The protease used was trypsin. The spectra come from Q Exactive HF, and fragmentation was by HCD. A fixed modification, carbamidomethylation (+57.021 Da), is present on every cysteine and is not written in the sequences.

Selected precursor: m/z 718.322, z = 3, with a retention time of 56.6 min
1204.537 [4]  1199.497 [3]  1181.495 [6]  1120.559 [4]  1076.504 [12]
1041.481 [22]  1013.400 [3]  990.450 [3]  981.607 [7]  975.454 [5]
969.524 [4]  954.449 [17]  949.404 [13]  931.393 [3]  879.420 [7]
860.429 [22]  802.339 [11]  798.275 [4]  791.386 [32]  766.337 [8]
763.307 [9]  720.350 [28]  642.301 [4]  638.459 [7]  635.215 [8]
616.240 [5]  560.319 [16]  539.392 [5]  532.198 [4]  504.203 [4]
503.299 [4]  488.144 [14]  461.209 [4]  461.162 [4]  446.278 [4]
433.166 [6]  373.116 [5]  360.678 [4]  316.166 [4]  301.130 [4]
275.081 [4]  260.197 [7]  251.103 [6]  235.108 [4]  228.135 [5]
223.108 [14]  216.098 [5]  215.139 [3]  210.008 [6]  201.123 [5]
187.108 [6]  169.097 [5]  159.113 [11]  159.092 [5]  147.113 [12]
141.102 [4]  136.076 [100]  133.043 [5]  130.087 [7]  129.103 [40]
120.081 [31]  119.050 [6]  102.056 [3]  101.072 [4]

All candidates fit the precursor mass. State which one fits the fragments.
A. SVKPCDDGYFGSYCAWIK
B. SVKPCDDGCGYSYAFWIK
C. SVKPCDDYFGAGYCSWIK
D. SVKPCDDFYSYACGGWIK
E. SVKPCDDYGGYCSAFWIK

Option D. b and y ions that find a matching peak: 5 for A, 5 for B, 6 for C, 15 for D and 5 for E.

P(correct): 0.99
Labelled peaks: imm(F) (120.081), y1-H2O (129.103), y1-NH3 (130.087), imm(C(cam)) (133.043), imm(Y) (136.076), y1 (147.113), imm(W) (159.092), a2 (159.113), b2-H2O (169.097), b2 (187.108), int. YS-CO (223.108), int. YA (235.108), int. YS (251.103), y2 (260.197), int. CGG (275.081), int. GGW (301.130), y6++ (360.678), int. PCD (373.116), y3 (446.278), int. CGGW (461.162), int. PCDD (488.144), y4 (503.299), y5 (560.319), int. PCDDF (635.215), y6 (720.350), y7 (791.386), int. PCDDFY (798.275), b7 (802.339), b8-H2O (931.393), b8 (949.404), y8 (954.449), y9 (1041.481), b10-H2O (1181.495), b10 (1199.497), y10 (1204.537)